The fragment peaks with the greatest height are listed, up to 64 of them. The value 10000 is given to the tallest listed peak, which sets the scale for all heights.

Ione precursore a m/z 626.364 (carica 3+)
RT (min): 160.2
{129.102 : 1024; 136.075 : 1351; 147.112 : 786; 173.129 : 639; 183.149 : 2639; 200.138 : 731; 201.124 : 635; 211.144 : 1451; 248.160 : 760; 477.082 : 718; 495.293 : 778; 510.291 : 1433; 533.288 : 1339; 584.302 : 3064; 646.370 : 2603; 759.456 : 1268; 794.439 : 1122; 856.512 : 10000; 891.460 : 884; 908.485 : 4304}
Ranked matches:
- [+42.0106]-KEGGLGPLNIPLLADVTK, medium
Peak identities: 129.102 [y1-H2O] | 147.112 [y1] | 173.129 [int VT-CO] | 183.149 [int PL-CO] | 201.124 [int VT] | 211.144 [int PL] | 248.160 [y2] | 510.291 [int PLLAD] | 533.288 [y5] | 584.302 [b6] | 646.370 [y6] | 759.456 [y7] | 794.439 [b8] | 856.512 [y8] | 891.460 [b9-NH3] | 908.485 [b9]

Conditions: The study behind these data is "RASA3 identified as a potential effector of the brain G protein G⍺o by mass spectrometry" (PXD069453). The sample is from Mus musculus. Sample conditions: material: whole brain lysate immunoprecipitate; treatment: anti-Gαo IP, GTPγS; dose: 100 µM nucleotide; extract: gel plug in-gel tryptic digest. Proteins were subjected to digestion with trypsin. Instrument for these spectra: Q Exactive Plus.